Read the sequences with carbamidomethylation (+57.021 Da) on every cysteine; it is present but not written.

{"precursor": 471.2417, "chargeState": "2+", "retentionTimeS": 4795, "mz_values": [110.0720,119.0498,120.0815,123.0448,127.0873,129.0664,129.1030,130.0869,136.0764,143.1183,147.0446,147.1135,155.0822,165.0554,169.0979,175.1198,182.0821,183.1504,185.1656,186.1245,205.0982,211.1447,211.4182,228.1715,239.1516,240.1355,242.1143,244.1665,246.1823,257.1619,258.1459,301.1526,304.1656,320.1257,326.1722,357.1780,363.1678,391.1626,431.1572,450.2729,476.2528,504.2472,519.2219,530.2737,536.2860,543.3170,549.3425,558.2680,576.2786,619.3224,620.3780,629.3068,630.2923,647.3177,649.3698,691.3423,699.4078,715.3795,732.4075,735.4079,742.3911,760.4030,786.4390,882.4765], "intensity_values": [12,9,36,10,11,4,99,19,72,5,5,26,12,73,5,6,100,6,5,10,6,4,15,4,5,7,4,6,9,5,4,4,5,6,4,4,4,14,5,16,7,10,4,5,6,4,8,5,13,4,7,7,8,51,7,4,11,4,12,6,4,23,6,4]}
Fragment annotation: y1 182.08, b2 257.16, b5 576.28, b6 647.32, b7 760.40, b2-H2O 239.15, b2-NH3 240.14, b5-H2O 558.27, b6-H2O 629.31, b6-NH3 630.29, b7-H2O 742.39, a6 619.32, a7 732.41, internal FGD 320.13, internal GDAI 357.18, internal FGDA 391.16, immonium F 120.08, immonium Y 136.08
Hits:
1. KQFGDAIY (very strong)
Mods: none; Molecular formula: C44H64N10O13; Theoretical neutral mass: 940.4654 Da; Error: +3.6 ppm; Explained intensity: 43%; Cleavages seen: 4 of 7; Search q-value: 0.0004; Observed mass: 940.469 Da

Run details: In terms of species, the sample is from Drosophila melanogaster. Proteolytic enzyme: trypsin. Precursors were fragmented using HCD.